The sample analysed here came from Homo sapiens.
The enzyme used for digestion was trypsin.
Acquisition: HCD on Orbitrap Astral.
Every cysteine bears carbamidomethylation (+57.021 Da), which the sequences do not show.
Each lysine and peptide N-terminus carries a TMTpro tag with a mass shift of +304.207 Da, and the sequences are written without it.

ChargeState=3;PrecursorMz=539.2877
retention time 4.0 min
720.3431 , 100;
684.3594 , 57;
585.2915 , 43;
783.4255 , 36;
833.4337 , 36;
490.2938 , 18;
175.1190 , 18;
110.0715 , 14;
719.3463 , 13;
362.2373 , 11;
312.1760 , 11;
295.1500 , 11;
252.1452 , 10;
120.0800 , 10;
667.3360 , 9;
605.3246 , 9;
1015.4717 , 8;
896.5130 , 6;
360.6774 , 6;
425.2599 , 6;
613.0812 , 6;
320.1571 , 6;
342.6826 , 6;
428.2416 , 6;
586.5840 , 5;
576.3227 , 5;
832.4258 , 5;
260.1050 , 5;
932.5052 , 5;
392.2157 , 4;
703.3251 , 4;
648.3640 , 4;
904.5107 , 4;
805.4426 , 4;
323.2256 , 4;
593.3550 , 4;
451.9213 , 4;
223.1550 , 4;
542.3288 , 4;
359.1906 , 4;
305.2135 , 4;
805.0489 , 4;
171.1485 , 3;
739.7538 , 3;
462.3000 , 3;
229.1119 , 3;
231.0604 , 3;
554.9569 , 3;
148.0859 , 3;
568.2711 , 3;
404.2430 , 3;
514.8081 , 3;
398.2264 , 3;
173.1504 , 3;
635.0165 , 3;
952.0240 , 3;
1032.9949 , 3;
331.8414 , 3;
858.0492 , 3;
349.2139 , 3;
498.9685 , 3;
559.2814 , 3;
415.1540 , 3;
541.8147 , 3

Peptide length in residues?
11 residues.

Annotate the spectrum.
175.1190 = y1+, 312.1760 = y2+, 425.2599 = y3+, 585.2915 = y4+, 684.3594 = y5+, 342.6826 = y5++, 783.4255 = y6+, 392.2157 = y6++, 896.5130 = y7+, 362.2373 = b1+, 490.2938 = b2+, 605.3246 = b3+, 720.3431 = b4+, 833.4337 = b5+, 932.5052 = b6+, 295.1500 = y2-NH3+, 568.2711 = y4-NH3+, 667.3360 = y5-NH3+, 703.3251 = b4-NH3+, 462.3000 = a2+, 231.0604 = DD internal, 260.1050 = VC internal, 110.0715 = immonium H, 305.2135 = intact tag

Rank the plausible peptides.
GQDDLVVCLHR (prob. 0.99)